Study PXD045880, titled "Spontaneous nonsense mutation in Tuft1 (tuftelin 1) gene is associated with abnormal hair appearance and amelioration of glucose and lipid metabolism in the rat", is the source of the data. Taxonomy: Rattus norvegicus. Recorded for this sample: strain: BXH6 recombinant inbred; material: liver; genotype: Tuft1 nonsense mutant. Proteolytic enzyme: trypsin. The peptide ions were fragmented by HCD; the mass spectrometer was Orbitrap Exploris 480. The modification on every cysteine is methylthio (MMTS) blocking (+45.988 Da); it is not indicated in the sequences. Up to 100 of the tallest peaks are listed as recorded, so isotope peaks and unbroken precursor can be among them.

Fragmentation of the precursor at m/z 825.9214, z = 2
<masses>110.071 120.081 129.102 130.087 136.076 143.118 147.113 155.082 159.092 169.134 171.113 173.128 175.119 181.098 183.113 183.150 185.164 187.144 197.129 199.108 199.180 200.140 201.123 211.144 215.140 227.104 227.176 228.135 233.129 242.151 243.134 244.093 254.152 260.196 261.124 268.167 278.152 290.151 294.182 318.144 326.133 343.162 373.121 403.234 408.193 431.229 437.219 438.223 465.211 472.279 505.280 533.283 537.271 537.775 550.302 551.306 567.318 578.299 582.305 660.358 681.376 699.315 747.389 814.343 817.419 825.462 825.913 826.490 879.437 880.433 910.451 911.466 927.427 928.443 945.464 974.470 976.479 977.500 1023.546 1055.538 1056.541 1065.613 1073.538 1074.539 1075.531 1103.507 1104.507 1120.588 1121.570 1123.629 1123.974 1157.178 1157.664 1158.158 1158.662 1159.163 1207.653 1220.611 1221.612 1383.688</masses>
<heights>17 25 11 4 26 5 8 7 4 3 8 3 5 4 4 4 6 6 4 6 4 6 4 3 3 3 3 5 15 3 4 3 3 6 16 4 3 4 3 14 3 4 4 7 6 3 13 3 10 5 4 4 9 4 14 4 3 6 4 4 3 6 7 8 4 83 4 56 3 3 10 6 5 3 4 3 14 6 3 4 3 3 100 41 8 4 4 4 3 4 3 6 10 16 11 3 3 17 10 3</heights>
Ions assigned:
y9 1073.54
y9 isotope 1074.54
immonium Y 136.08
immonium F 120.08
y10 1220.61
a5 550.30
internal GPY 318.14
y8 976.48
y1-H2O 129.10
internal GPYF 465.21
y10 isotope 1221.61
y9²⁺ 537.27
y1 147.11
b2 171.11
a4 403.23
internal PYF 408.19
b5 578.30
y2 260.20
a2 143.12
y1-NH3 130.09
y9²⁺ isotope 537.78
y9-H2O 1055.54
a5 isotope 551.31
parent²⁺ 825.91
b3 268.17
parent-NH3²⁺ 817.42
y11 1383.69
y7 isotope 880.43
y7 879.44
y9-H2O isotope 1056.54
b4 431.23
Peptide call: IGPYFPPLCLEDLK
P(correct): 99%
Modified residues: only the fixed ones | Chemical formula: C78H119N15O20S2 | Precursor error: +5.2 ppm | Matched intensity: 43% | Bonds covered: 8 of 13 | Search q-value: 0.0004 | Measured neutral mass: 1649.828 Da